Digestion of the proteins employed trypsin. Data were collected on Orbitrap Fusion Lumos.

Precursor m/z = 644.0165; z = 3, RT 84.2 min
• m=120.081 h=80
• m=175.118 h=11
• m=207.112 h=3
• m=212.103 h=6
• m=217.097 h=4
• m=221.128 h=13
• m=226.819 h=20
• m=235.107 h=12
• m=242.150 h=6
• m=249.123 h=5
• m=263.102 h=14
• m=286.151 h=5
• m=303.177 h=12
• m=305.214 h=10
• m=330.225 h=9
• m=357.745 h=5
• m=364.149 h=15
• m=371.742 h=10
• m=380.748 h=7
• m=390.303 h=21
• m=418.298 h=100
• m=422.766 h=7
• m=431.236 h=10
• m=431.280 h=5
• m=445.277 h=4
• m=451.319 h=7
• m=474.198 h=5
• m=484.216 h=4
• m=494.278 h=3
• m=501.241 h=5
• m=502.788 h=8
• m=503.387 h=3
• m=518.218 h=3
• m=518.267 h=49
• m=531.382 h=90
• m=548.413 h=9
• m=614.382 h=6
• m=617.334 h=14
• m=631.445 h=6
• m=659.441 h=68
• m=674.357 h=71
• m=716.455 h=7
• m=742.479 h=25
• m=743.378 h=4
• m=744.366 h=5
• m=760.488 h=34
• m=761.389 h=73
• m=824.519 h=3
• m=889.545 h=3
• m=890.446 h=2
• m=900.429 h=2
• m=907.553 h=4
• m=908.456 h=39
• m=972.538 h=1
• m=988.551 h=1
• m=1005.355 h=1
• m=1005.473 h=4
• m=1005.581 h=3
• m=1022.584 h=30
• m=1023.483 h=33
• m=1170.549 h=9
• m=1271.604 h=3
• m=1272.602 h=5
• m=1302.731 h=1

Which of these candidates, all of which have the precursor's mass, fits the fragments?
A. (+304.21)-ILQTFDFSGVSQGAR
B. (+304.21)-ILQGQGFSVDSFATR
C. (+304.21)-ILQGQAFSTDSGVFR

A ((+304.21)-ILQTFDFSGVSQGAR). Matched b and y ions per candidate: 17 for A, 7 for B and 6 for C.

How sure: confident
Annotation: y(1) 175.12, y(3) 303.18, y(4) 431.24, y(5) 518.27, y(6) 617.33, y(7) 674.36, y(8) 761.39, y(9) 908.46, y(10) 1023.48, y(11) 1170.55, y(12) 1271.60, b(1) 418.30, b(2) 531.38, b(3) 659.44, b(4) 760.49, b(5) 907.55, b(6) 1022.58, y(3)-NH3 286.15, y(5)-NH3 501.24, y(8)-H2O 743.38, y(8)-NH3 744.37, y(9)-H2O 890.45, y(10)-H2O 1005.47, b(4)-H2O 742.48, b(5)-H2O 889.55, a(1) 390.30, a(2) 503.39, a(3) 631.45, int FS-CO 207.11, int FS-H2O 217.10, int TF-CO 221.13, int FS 235.11, int LQ 242.15, int TF 249.12, int FD 263.10, int TFD 364.15, Imm-F 120.08, whole tag 305.21, y(12) 13C 1272.60